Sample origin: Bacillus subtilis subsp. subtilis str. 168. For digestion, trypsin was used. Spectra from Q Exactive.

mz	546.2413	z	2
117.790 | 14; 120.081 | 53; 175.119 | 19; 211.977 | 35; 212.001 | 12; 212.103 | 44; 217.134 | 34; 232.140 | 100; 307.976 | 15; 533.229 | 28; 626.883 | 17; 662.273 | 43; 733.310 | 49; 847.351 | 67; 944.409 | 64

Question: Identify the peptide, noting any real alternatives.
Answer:
* FPNAEEGDGR (confidence 99%)

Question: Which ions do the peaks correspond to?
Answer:
120.081 → imm(F)
175.119 → y1
212.103 → PN internal
217.134 → a2
232.140 → y2
533.229 → y5
662.273 → y6
733.310 → y7
847.351 → y8
944.409 → y9

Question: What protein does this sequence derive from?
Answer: Trehalose-6-phosphate hydrolase (treA, P39795), residues 214 to 223.